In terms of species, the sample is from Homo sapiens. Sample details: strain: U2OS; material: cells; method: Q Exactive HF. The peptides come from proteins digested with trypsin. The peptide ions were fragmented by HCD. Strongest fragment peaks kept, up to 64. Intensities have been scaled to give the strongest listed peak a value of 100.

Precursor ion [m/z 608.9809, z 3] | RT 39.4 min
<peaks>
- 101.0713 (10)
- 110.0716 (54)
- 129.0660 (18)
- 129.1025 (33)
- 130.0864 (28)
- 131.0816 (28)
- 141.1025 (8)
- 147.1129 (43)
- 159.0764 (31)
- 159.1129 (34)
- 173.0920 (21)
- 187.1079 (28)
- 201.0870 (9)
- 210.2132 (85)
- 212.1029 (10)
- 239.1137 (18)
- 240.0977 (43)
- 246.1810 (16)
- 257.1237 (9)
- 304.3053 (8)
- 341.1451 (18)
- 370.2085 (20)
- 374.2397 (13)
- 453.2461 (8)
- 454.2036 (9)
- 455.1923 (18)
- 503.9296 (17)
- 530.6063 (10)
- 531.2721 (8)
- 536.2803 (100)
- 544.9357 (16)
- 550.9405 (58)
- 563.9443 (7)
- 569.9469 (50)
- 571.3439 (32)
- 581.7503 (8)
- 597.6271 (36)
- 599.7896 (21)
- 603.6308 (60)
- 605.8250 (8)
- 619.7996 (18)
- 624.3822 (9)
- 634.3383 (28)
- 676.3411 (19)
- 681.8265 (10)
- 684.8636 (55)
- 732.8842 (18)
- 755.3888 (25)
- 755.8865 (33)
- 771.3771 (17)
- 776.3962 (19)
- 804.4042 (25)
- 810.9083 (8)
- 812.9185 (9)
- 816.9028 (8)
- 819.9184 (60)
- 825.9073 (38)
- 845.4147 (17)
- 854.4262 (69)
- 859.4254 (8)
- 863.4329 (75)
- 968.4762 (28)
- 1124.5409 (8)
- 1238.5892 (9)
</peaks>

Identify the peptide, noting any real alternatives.
VSSSLINHQMIHTTEK
Estimated probability: 0.99

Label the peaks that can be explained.
| m/z | ion |
|---|---|
| 863.43 | y(15)^2+ |
| 854.43 | y(15)-H2O^2+ |
| 819.92 | y(14)^2+ |
| 110.07 | immonium H |
| 147.11 | y(1) |
| 159.11 | a(2) |
| 129.10 | y(1)-H2O |
| 187.11 | b(2) |
| 130.09 | y(1)-NH3 |
| 676.34 | y(11)^2+ |
| 776.40 | y(13)^2+ |
| 732.88 | y(12)^2+ |
| 619.80 | y(10)^2+ |
| 101.07 | immonium Q |
| 1238.59 | y(10) |
| 605.83 | b(11)^2+ |
| 1124.54 | y(9) |
| 453.25 | int(IHTT) |
| 810.91 | y(14)-H2O^2+ |
| 859.43 | y(7) |

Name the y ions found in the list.
y1, y7, y9, y10, y11, y12, y13, y14 and y15.

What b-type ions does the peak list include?
b2 and b11.

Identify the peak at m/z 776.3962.
What appears at m/z 776.3962 is y(13)^2+, namely the last 13 residues (SLINHQMIHTTEK), charge 2+.